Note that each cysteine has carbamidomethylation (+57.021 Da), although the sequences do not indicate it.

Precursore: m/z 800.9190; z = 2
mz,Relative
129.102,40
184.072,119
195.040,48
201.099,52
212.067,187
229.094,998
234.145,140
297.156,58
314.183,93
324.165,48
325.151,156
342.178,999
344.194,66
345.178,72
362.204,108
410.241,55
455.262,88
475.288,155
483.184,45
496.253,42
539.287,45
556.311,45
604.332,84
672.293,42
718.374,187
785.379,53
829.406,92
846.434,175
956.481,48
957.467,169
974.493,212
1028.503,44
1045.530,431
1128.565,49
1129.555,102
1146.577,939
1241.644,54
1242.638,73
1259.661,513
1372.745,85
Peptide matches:
- NNLLTAQQNELQSK: almost certain
Formula: C66H113N21O25
Calculated mass: 1599.8216 Da
Share of listed intensity explained: 93%
Bonds covered: 11 of 13
Peak assignments: 129.102 y1-H2O; 201.099 a2; 212.067 b2-NH3; 229.094 b2; 234.145 y2; 314.183 a3; 324.165 b3-H2O; 325.151 b3-NH3; 342.178 b3; 344.194 y3-H2O; 345.178 y3-NH3; 362.204 y3; 455.262 b4; 475.288 y4; 539.287 b5-NH3; 556.311 b5; 604.332 y5; 718.374 y6; 829.406 y7-NH3; 846.434 y7; 956.481 y8-H2O; 957.467 y8-NH3; 974.493 y8; 1028.503 y9-NH3; 1045.530 y9; 1128.565 y10-H2O; 1129.555 y10-NH3; 1146.577 y10; 1241.644 y11-H2O; 1242.638 y11-NH3; 1259.661 y11; 1372.745 y12

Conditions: The sample is from Segatella baroniae B14. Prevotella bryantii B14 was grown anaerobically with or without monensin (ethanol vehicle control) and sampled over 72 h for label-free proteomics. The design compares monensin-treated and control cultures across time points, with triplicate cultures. Experimental condition: strain: B14; material: cells; medium: M2-B. Cleavage enzyme: trypsin. Fragmentation: HCD; instrument: Q Exactive HF.